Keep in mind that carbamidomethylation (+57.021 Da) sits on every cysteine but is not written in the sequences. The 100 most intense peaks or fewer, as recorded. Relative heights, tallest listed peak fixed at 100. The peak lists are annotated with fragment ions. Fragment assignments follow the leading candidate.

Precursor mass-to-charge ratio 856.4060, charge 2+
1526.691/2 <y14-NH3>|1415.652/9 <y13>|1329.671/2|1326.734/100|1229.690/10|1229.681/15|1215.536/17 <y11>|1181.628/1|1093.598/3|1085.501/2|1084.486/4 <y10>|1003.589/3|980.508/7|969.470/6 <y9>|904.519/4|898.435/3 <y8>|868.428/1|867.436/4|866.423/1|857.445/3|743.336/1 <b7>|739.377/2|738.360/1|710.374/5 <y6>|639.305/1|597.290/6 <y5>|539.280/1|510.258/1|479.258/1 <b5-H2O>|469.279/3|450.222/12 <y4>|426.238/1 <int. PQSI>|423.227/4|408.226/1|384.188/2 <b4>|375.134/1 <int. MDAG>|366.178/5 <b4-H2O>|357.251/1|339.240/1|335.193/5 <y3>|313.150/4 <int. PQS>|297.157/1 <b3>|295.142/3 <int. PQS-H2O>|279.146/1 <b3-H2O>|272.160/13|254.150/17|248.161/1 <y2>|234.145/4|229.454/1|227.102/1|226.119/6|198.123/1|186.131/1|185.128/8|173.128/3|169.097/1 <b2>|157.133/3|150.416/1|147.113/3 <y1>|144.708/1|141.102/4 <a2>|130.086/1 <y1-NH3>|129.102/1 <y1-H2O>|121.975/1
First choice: APQSIMDAGMLFN(+0.98)STK
Certainty: secure
Modifications: deamidation on N13
Explained intensity: 30%
Taxon: Trichoplusia ni
Observed mass: 1710.797 Da
Order not fixed by the main ion series: A1-P2, G9-M10

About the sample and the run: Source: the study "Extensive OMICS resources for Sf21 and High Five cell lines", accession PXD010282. Species in the dataset: Spodoptera frugiperda and Trichoplusia ni. Sample conditions: strain: High Five; material: cells; extract: tryptic peptides, high pH reversed-phase prefractionated; method: MaxQuant Andromeda peak list, HCD FTMS. Proteolysis was carried out with trypsin. These are deconvoluted peaks, so an ion of higher charge, the precursor included, can appear at its 1+ m/z.